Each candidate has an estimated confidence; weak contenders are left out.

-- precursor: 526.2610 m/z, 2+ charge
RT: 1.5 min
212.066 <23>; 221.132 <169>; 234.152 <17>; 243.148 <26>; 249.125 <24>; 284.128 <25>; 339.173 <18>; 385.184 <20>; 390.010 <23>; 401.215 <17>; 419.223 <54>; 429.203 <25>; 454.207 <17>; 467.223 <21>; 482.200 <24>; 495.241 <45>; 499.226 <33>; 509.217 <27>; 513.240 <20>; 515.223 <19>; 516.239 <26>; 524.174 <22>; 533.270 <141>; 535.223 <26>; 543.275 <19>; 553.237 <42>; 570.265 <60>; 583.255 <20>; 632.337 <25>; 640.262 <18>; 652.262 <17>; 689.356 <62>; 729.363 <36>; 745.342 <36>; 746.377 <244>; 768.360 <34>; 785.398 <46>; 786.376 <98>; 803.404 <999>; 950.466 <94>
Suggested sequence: TFGGGVNNASK, high, 99%
PTMs: none; Theoretical neutral mass: 1050.5094 Da; Error: -1.9 ppm; Explained intensity: 77%; Bond coverage: 7 of 10; Precursor neutral mass: 1050.507 Da
Annotation: {"221.132": "a2", "249.125": "b2", "385.184": "internal GVNN", "401.215": "y4-H2O", "419.223": "y4", "467.223": "y10-NH3^2+", "516.239": "y5-NH3", "533.270": "y5", "632.337": "y6", "689.356": "y7", "729.363": "y8-NH3", "746.377": "y8", "785.398": "y9-H2O", "786.376": "y9-NH3", "803.404": "y9", "950.466": "y10"}

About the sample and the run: Digestion of the proteins employed trypsin. Spectra were acquired on timsTOF Pro.